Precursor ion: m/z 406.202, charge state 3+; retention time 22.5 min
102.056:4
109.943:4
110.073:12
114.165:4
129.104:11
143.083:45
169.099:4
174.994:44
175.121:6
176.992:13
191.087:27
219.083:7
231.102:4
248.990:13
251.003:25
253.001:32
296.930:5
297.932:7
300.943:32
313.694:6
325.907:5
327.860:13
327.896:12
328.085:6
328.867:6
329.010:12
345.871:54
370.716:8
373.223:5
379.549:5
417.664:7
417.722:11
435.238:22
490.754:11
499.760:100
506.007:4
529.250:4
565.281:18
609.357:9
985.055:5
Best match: SMEENPRPTR
ID confidence: 99%
Calculated mass: 1215.5666 Da | Backbone bonds with an ion: 7 of 9 | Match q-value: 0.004 | From protein: Pyruvate kinase (pyk, A0AB35G0F5) | Protein positions: 284-293 | Observed mass: 1215.584 Da | Cleavage: one end was not made by the enzyme | Stretches of unproven order: P6-R7, P8-T9
Marked peaks: y1 175.121 | y3 373.223 | y5 2+ 313.694 | y6 2+ 370.716 | y7 2+ 435.238 | y8 2+ 499.760 | y9 2+ 565.281 | b2 219.083 | y5-NH3 609.357 | y8-H2O 2+ 490.754 | a2 191.087 | Imm-E 102.056

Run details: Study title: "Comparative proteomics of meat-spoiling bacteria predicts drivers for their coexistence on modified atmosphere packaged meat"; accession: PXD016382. The proteins were cleaved with trypsin. Setup: Q Exactive HF-X, HCD.